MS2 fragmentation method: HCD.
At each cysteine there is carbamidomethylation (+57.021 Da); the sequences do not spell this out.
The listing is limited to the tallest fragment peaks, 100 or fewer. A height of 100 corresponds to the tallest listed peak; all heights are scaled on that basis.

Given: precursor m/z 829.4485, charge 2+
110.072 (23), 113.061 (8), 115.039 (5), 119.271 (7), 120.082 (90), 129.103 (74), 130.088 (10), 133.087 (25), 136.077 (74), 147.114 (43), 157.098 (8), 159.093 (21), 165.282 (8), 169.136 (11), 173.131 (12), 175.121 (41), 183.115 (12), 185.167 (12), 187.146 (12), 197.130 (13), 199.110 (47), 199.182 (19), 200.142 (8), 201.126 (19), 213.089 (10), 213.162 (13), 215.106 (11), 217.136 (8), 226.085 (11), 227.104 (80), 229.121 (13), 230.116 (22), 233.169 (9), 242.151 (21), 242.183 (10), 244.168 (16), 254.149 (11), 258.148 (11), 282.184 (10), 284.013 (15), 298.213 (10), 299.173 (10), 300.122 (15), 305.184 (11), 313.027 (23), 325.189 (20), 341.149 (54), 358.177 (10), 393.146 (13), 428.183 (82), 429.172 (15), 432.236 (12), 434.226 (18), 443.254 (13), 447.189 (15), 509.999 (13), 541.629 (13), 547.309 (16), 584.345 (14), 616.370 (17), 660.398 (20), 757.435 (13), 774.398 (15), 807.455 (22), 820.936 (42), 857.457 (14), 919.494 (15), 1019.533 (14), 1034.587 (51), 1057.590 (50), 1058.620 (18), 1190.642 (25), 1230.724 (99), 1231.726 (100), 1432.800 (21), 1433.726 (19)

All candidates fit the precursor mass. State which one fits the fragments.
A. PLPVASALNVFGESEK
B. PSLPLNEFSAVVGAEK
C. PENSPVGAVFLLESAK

Chosen: C (PENSPVGAVFLLESAK). b and y ions matched: 1 for A, 1 for B and 11 for C.

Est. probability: 0.99
Peaks accounted for:
120.082 → immonium F
129.103 → y1-18
130.088 → y1-17
147.114 → y1
199.110 → a2
200.142 → y2-18
201.126 → y2-17
227.104 → b2
254.149 → PVG internal
305.184 → y3
325.189 → PVGA internal
341.149 → b3
428.183 → b4
434.226 → y4
443.254 → LLES internal
547.309 → y5
660.398 → y6
807.455 → y7
820.936 → precursor-17^2+
1034.587 → y10
1230.724 → y12
1231.726 → y12 13C